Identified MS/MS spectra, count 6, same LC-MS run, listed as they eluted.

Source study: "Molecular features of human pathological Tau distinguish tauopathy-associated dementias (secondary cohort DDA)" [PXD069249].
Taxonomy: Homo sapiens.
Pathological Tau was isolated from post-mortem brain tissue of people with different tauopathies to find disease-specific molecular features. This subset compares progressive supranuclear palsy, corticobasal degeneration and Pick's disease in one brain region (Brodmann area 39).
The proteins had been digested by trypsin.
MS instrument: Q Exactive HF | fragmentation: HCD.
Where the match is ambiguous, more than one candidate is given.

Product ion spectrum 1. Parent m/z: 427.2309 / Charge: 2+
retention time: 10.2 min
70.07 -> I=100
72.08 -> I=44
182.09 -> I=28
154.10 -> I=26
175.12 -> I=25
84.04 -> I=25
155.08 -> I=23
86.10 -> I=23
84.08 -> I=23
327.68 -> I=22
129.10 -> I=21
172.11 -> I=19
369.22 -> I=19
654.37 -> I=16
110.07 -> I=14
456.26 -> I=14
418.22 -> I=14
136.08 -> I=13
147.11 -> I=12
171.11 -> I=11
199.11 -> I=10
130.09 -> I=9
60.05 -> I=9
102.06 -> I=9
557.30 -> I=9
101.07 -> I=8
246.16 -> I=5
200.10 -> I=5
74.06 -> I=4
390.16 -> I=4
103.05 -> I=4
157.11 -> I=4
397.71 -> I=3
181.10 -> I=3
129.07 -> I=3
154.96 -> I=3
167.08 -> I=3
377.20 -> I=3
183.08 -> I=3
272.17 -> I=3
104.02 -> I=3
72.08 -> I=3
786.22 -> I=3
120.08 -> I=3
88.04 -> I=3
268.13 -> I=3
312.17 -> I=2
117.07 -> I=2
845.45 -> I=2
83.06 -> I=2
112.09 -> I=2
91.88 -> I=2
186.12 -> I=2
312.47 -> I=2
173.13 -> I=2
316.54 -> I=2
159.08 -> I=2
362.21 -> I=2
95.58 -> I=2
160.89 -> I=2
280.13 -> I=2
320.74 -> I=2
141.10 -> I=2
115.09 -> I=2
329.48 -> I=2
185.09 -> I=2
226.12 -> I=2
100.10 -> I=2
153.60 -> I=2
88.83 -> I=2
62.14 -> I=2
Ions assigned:
- 60.05: imm S
- 70.07: imm P
- 74.06: imm T
- 84.04: imm Q-NH3
- 101.07: a1+
- 112.09: imm R-NH3
- 157.11: y1-H2O+
- 167.08: internal-SP-H2O
- 171.11: internal-PT-CO
- 172.11: a2+
- 175.12: y1+
- 181.10: internal-PT-H2O
- 182.09: b2-H2O+
- 183.08: b2-NH3+
- 185.09: internal-SP
- 199.11: internal-PT
- 200.10: b2+
- 272.17: y2+
- 280.13: b3-NH3+
- 327.68: y6++
- 369.22: y3+
- 418.22: prec-H2O++
- 456.26: y4+
- 557.30: y5+
Candidates:
#1 QAPTSPPR 99%
Calculated mass: 852.4454 Da
Backbone bonds with an ion: 6 of 7
Taxon: Homo sapiens
Observed mass: 852.447 Da

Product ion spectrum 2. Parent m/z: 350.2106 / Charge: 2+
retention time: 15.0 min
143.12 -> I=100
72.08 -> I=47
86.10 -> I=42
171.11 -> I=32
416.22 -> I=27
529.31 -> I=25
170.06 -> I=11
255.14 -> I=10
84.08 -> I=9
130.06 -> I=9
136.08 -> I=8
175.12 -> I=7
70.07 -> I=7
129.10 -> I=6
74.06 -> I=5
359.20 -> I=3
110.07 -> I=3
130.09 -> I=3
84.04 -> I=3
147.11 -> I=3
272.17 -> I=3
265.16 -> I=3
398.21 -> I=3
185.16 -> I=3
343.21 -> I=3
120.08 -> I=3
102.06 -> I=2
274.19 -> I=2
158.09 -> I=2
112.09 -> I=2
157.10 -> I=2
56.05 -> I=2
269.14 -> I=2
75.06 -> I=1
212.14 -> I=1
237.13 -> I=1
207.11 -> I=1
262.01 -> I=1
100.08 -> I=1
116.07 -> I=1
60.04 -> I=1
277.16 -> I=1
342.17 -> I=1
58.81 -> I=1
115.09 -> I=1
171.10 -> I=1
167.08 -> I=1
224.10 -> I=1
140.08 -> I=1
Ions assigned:
- 60.04: imm S
- 70.07: imm P
- 72.08: imm V
- 86.10: imm L/I
- 112.09: imm R-NH3
- 143.12: a2+
- 158.09: y1-NH3+
- 171.11: b2+
- 175.12: y1+
- 255.14: y2-NH3+
- 265.16: y5++
- 272.17: y2+
- 342.17: y3-NH3+
- 359.20: y3+
- 398.21: y4-H2O+
- 416.22: y4+
- 529.31: y5+
Candidates:
#1 AVLGSPR 99%
Calculated mass: 698.4075 Da
Backbone bonds with an ion: 5 of 6
Taxon: Homo sapiens
Observed mass: 698.407 Da

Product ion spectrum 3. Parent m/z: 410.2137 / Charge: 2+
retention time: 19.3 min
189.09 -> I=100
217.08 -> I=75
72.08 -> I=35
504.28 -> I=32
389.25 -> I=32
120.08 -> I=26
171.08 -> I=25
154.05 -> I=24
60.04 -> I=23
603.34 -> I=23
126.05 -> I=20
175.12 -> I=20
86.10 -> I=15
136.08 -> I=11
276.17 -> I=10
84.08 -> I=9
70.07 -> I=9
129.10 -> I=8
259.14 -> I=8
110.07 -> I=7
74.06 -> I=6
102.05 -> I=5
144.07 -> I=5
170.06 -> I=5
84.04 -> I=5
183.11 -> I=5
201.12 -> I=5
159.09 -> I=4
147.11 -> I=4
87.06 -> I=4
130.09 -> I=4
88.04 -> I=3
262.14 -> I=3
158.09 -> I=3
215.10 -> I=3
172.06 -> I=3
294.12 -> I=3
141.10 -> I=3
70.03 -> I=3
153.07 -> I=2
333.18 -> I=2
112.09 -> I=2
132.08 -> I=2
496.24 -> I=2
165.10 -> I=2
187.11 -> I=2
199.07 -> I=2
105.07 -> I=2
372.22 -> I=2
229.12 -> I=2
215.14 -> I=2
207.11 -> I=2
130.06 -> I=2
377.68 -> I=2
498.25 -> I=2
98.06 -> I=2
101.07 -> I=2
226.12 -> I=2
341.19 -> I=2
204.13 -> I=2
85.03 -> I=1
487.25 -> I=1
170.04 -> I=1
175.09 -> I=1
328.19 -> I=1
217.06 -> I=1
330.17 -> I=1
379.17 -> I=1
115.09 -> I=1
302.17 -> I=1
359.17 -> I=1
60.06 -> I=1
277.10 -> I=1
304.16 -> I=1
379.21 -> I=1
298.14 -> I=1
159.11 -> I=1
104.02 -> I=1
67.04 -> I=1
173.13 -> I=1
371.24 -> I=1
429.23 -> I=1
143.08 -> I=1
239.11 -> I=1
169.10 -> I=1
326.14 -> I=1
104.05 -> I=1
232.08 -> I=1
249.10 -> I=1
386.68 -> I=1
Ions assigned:
- 60.04: a1+
- 72.08: imm V
- 74.06: imm T
- 84.04: imm E-H2O
- 86.10: imm L/I
- 88.04: imm D
- 102.05: imm E
- 112.09: imm R-NH3
- 158.09: y1-NH3+
- 175.12: y1+
- 187.11: internal-VD-CO
- 189.09: a2+
- 199.07: b2-H2O+
- 201.12: internal-EV-CO
- 215.10: internal-VD
- 215.14: internal-LT
- 217.08: b2+
- 229.12: internal-EV
- 259.14: y2-NH3+
- 276.17: y2+
- 298.14: b3-H2O+
- 302.17: y5++
- 328.19: internal-VDL
- 330.17: internal-DLT
- 371.24: y3-H2O+
- 372.22: y3-NH3+
- 389.25: y3+
- 429.23: internal-VDLT
- 487.25: y4-NH3+
- 504.28: y4+
- 603.34: y5+
Candidates:
#1 SEVDLTR 99%
Calculated mass: 818.4134 Da
Backbone bonds with an ion: 5 of 6
Taxon: Homo sapiens
Observed mass: 818.413 Da

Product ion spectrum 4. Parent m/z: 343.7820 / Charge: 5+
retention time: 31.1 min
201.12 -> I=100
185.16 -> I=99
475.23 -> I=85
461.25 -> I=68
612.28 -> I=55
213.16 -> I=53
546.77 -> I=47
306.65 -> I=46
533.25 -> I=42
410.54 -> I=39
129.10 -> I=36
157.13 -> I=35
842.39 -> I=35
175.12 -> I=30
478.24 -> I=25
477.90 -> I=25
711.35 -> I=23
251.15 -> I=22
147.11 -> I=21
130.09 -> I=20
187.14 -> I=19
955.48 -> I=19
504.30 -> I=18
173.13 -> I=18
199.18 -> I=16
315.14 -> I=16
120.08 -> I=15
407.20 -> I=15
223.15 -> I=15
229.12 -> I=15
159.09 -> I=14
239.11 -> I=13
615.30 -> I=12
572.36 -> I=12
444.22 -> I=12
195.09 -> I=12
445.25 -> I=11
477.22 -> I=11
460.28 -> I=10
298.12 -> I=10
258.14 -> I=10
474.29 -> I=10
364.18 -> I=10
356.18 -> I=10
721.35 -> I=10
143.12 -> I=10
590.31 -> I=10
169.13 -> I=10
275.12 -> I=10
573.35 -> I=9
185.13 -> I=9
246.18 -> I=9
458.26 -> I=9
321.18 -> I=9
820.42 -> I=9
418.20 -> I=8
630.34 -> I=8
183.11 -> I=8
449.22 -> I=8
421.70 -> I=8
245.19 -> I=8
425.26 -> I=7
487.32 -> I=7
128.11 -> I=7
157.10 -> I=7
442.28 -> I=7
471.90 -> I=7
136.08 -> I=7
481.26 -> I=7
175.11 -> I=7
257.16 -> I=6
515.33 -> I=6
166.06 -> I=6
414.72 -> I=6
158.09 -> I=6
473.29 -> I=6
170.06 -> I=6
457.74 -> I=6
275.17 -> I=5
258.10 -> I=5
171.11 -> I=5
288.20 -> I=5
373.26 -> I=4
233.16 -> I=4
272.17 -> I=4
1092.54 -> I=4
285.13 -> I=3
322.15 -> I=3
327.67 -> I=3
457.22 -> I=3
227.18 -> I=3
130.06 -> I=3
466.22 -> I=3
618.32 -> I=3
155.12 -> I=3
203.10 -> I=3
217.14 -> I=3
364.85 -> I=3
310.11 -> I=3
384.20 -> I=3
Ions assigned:
- 157.13: a2+
- 158.09: y1-NH3+
- 175.12: y1+
- 185.13: b2+
- 306.65: y5++
- 356.18: y6++
- 364.85: y9+++
- 410.54: y10+++
- 418.20: y3+
- 421.70: y7++
- 444.22: y11+++
- 475.23: y4+
- 477.22: internal-TTHH
- 477.90: y12+++
- 478.24: y8++
- 481.26: internal-HLMV
- 546.77: y9++
- 612.28: y5+
- 615.30: y10++
- 711.35: y6+
- 842.39: y7+
- 955.48: y8+
- 1092.54: y9+
Candidates:
#1 ALVTTHHLMVHGNER 99%
Calculated mass: 1713.8733 Da
Backbone bonds with an ion: 12 of 14
Taxon: Homo sapiens
Observed mass: 1713.874 Da

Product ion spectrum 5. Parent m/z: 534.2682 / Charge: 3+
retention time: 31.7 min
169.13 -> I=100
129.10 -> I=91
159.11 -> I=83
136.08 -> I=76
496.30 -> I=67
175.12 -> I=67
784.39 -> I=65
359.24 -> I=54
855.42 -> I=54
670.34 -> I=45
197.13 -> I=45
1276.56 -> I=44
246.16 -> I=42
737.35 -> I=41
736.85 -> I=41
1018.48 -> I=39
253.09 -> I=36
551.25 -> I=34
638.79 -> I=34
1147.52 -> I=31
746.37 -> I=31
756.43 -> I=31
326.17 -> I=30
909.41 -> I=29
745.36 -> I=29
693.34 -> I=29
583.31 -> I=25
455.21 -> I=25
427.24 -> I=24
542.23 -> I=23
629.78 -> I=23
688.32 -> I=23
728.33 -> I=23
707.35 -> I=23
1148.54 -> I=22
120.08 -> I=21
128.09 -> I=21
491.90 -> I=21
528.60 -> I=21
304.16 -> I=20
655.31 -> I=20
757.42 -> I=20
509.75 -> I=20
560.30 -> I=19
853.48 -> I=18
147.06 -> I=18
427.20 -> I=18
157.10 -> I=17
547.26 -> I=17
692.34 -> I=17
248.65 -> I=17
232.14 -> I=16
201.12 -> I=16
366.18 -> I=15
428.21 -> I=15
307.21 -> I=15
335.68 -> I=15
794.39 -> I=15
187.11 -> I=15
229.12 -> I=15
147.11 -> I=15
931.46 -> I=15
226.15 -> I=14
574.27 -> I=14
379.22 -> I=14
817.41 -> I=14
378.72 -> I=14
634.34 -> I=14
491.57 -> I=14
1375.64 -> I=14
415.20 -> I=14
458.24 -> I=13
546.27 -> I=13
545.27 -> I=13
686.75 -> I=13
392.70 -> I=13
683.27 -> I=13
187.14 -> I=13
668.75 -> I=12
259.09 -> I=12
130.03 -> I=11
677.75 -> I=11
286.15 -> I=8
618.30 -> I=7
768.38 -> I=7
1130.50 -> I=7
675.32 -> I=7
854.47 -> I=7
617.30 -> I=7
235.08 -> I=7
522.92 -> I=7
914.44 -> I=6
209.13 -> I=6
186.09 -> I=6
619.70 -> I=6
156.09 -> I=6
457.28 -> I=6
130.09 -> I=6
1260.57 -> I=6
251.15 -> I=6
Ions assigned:
- 136.08: imm Y
- 169.13: internal-PV-CO
- 175.12: y1+
- 186.09: internal-AN
- 197.13: internal-PV
- 201.12: internal-VE-CO
- 209.13: b2-NH3+
- 226.15: b2+
- 229.12: internal-VE
- 246.16: y2+
- 248.65: y4++
- 251.15: internal-HL
- 259.09: internal-EE
- 307.21: b3-H2O+
- 326.17: internal-PVE
- 335.68: y5++
- 359.24: y3+
- 392.70: y6++
- 428.21: y7++
- 455.21: internal-PVEE
- 491.57: y12+++
- 491.90: y12+++ isotope
- 496.30: y4+
- 509.75: y8++
- 528.60: prec-NH3+++
- 574.27: y9++
- 583.31: b5+
- 629.78: y10-H2O++
- 638.79: y10++
- 670.34: y5+
- 688.32: y11++
- 728.33: y12-NH3++
- 736.85: y12++
- 737.35: y12++ isotope
- 746.37: b6+
- 784.39: y6+
- 817.41: b7+
- 855.42: y7+
- 931.46: b8+
- 1018.48: y8+
- 1130.50: y9-NH3+
- 1147.52: y9+
- 1276.56: y10+
- 1375.64: y11+
Candidates:
#1 KPVEEYANC[Propionamide]HLAR 99%
Calculated mass: 1599.7828 Da
Backbone bonds with an ion: 12 of 12
Taxon: Homo sapiens
Observed mass: 1599.783 Da

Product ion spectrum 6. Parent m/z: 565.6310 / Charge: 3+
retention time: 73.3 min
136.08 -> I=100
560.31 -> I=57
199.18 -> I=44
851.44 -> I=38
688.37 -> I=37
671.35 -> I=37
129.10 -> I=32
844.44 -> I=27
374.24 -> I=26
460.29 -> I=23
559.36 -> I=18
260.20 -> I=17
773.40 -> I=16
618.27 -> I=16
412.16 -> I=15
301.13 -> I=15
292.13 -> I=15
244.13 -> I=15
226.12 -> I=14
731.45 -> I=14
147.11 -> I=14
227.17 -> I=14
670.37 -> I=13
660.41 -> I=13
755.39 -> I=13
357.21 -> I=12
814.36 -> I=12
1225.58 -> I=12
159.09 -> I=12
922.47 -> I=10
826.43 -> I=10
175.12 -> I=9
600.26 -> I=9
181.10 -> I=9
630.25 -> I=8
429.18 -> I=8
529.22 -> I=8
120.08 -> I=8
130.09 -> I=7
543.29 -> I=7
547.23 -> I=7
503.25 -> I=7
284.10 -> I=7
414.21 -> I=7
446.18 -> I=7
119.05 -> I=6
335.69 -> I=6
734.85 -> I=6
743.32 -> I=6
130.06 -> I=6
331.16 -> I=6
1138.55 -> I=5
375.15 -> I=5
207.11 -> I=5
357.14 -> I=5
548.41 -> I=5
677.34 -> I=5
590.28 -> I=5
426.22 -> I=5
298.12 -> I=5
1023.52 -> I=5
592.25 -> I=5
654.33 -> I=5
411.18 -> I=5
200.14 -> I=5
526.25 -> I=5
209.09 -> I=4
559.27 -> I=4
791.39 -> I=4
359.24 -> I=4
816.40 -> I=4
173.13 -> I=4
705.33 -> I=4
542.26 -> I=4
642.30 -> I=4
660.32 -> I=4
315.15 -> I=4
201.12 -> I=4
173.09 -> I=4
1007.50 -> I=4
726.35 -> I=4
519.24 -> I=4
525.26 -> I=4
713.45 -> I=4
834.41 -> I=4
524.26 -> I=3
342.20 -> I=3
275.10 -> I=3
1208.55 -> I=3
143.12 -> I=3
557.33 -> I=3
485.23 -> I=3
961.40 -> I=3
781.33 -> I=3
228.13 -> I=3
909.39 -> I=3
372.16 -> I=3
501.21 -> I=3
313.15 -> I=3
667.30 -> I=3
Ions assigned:
- 129.10: y1-H2O+
- 130.09: y1-NH3+
- 136.08: imm Y
- 147.11: y1+
- 159.09: imm W
- 173.09: internal-TA
- 199.18: a2+
- 200.14: internal-NL-CO
- 227.17: b2+
- 228.13: internal-NL
- 244.13: internal-DK
- 260.20: y2+
- 292.13: internal-YQ
- 301.13: internal-WN
- 313.15: internal-DKS-H2O
- 315.15: internal-QW
- 331.16: internal-DKS
- 342.20: b3+
- 357.21: y3-NH3+
- 374.24: y3+
- 375.15: internal-SDTA
- 414.21: b8-NH3++
- 426.22: y6++
- 429.18: internal-QWN
- 446.18: internal-DKSD
- 543.29: y4-NH3+
- 557.33: b5+
- 559.27: b10-H2O++
- 560.31: y4+
- 592.25: internal-YQWN
- 671.35: y5-NH3+
- 677.34: y11++
- 688.37: y5+
- 734.85: y12++
- 755.39: b7-H2O+
- 773.40: b7+
- 791.39: y13++
- 826.43: b8-H2O+
- 834.41: y6-NH3+
- 844.44: b8+
- 851.44: y6+
- 922.47: y7+
- 1007.50: b9+
- 1023.52: y8+
- 1138.55: y9+
- 1208.55: y10-NH3+
- 1225.58: y10+
Candidates:
#1 LLDKSDTAYQWNLK 99%
Calculated mass: 1693.8675 Da
Backbone bonds with an ion: 13 of 13
Taxon: Homo sapiens
Observed mass: 1693.871 Da
Probably co-isolated: FSHEEIAM[Oxidation]ATVTALR/3 at m/z 564.62, with y1+ 175.12, y3+ 359.24, b3+ 372.16, y4+ 460.29, b4+ 501.21, b5+ 630.25, b8+ 961.40